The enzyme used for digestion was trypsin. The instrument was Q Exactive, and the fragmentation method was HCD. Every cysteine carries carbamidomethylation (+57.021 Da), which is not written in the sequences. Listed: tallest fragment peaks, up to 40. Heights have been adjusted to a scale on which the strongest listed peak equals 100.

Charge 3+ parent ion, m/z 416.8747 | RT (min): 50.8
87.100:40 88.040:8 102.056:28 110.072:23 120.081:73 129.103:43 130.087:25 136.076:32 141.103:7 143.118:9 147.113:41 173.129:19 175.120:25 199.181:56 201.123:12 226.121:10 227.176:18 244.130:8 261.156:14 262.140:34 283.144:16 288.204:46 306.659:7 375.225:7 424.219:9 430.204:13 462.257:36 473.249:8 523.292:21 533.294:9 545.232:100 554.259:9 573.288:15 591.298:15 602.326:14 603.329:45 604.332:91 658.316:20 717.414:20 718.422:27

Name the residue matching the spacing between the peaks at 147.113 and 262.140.
Observed 115.027, residue mass 115.027, matched to aspartate (D).

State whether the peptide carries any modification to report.
No modifications to list.

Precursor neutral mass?
Take the m/z, subtract 1.00728, multiply what remains by 3, and you get 1247.602 Da.

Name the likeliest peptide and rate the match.
  DRGTDLESLDK (very high)

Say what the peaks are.
ion	m/z
y1	147.113
y2	262.140
y3	375.225
y4	462.257
y5	591.298
b4	430.204
b5	545.232
b6	658.316
y1-H2O	129.103
y1-NH3	130.087
y2-H2O	244.130
y5-H2O	573.288
a1	88.040
immonium E	102.056

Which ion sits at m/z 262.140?
m/z 262.140 is assigned as y2, that is, the last 2 residues (DK), charge 1+.